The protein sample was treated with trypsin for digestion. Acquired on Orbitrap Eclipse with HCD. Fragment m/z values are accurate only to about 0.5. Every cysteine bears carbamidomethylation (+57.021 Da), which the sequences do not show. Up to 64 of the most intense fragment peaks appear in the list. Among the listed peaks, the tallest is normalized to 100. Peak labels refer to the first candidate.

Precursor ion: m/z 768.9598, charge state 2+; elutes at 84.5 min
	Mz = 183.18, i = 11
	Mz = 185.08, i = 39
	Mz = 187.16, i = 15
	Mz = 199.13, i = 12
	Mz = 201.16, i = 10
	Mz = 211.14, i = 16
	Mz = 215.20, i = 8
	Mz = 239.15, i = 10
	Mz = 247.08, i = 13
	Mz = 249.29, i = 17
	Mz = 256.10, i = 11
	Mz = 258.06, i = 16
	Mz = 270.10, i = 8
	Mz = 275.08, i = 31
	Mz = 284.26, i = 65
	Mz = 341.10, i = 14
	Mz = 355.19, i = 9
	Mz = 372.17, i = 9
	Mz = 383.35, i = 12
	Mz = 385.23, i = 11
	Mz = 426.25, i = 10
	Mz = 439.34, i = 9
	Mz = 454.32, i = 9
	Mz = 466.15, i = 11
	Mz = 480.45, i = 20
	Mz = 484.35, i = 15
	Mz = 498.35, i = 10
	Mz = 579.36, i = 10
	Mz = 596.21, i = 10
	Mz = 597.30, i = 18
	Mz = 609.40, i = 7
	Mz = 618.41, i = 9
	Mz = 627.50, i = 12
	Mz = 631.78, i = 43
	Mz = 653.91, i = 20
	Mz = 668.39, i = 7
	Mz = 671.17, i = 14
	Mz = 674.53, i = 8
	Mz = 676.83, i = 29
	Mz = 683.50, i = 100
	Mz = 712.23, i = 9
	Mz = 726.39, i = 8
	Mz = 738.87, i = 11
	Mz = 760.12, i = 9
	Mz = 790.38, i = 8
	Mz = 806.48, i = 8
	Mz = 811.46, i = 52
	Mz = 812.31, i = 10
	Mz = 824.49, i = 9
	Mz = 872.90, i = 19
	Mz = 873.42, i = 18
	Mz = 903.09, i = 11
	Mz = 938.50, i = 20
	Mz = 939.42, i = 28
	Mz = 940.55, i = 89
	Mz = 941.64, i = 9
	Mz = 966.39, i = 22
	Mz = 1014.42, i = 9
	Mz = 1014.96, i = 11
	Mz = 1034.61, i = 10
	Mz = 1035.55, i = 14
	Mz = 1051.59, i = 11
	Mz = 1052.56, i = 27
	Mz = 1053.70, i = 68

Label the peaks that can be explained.
683.50 -> y6; 811.46 -> y7 +Q; 940.55 -> y8 +E; 1053.70 -> y9 +L; 627.50 -> y11²⁺ +VT; 185.08 -> b2 +AL; 284.26 -> b3 +V; 383.35 -> b4 +V; 484.35 -> b5 +T; 597.30 -> b6 +L; 726.39 -> b7 +E; 270.10 -> y2-H2O; 498.35 -> y4-NH3; 579.36 -> b6-H2O; 760.12 -> parent-H2O²⁺; 812.31 -> y7 13C; 941.64 -> y8 13C

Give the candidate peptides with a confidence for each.
1) ALVVTLEQPANLLR (confidence 0.99)

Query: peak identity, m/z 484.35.
The m/z 484.35 peak is b5, meaning the first 5 residues (ALVVT), charge 1+.

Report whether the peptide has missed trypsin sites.
No site was missed.

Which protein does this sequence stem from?
Eukaryotic translation initiation factor 4 gamma 1 (Eif4g1, Q6NZJ6), residues 1530 to 1543.